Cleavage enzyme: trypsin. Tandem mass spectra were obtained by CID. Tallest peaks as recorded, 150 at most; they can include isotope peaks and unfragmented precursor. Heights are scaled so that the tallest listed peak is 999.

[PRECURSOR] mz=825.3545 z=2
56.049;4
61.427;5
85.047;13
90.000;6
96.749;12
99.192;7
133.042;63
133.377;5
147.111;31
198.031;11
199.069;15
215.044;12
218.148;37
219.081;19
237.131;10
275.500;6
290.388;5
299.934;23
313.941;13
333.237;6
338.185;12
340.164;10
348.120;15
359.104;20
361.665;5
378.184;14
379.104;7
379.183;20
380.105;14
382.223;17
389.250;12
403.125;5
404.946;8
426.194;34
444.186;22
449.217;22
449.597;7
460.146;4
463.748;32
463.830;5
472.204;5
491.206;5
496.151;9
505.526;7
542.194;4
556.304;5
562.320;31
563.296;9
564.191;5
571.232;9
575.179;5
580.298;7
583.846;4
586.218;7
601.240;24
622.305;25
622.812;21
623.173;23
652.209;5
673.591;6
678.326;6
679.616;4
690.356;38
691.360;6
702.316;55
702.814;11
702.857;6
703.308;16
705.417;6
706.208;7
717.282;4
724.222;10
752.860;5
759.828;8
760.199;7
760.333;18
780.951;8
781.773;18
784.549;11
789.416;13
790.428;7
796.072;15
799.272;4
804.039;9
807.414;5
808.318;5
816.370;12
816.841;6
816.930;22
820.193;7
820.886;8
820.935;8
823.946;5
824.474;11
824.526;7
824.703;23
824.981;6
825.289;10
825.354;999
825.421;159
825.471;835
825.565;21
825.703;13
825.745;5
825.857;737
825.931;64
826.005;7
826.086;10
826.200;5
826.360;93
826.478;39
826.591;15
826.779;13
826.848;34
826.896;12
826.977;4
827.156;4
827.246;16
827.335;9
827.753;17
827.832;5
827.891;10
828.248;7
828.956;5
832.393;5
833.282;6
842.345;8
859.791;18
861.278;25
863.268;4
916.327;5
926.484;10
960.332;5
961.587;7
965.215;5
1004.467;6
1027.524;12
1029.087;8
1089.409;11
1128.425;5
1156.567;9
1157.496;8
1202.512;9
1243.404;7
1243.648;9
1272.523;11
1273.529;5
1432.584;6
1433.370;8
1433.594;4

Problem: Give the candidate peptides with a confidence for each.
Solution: MDC[+57.0215]SETHVQLAC[+57.0215]AK (99%)

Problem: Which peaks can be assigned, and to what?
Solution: 133.042 [Imm-C(cam)] | 147.111 [y1] | 218.148 [y2] | 219.081 [a2] | 379.104 [a3] | 449.217 [y4] | 463.748 [y8²⁺] | 601.240 [b10²⁺] | 622.305 [y11²⁺] | 622.812 [y11²⁺+i] | 623.173 [b5] | 690.356 [y6] | 691.360 [y6+i] | 702.316 [y12²⁺] | 702.814 [y12²⁺+i] | 706.208 [b6-H2O] | 724.222 [b6] | 759.828 [y13²⁺] | 789.416 [y7] | 816.841 [precursor-NH3²⁺] | 825.354 [precursor²⁺] | 833.282 [a7] | 861.278 [b7] | 926.484 [y8] | 960.332 [b8] | 1027.524 [y9] | 1156.567 [y10] | 1272.523 [b11] | 1273.529 [b11+i]

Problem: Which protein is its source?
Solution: LRRC37A/B like protein 1 C-terminal domain-containing protein (LOC100063851, A0A9L0T5T2), residues 1846 to 1859.

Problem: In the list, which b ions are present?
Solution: b5, b6, b7, b8, b10 and b11.

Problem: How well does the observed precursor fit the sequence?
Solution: With a calculated m/z of 825.3577, the error comes to -3.8 ppm.

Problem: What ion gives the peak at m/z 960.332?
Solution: Ion: b8. m/z: 960.332. Corresponds to the first 8 residues (MDCSETHV), charge 1+.